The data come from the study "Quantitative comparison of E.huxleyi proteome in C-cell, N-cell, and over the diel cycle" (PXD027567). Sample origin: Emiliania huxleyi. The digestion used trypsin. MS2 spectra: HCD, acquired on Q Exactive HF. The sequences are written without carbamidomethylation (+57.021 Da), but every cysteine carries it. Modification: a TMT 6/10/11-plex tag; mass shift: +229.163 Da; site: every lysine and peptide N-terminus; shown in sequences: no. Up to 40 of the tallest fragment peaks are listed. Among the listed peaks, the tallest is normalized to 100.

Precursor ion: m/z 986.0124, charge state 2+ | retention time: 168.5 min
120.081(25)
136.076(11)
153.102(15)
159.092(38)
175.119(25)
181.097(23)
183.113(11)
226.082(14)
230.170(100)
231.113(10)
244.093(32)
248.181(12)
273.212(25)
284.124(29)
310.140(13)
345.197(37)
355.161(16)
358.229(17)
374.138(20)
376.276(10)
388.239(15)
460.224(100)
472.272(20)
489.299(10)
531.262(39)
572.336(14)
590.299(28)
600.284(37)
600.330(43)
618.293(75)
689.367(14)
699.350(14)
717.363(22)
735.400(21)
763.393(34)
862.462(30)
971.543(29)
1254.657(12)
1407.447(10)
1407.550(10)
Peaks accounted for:
  159.092 W immonium
  175.119 y1
  230.170 whole tag
  284.124 PAD internal
  345.197 b1
  355.161 PADA internal
  460.224 b2
  531.262 b3
  590.299 a4
  600.284 b4-H2O
  618.293 b4
  689.367 a5
  699.350 b5-H2O
  717.363 b5
  971.543 y9
  1254.657 y12
Candidate: DDASVPADAVWVAAQAR - high, 90%
PTMs: only the fixed ones
Chemical formula: C83[13C]4H136N23[15N]O28
Calculated monoisotopic mass: 1970.0060 Da
Matched intensity: 58%
Cleavages seen: 7 of 16
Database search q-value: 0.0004
Neutral mass: 1970.010 Da
Order not fixed by the main ion series: P6-D8, A9-A16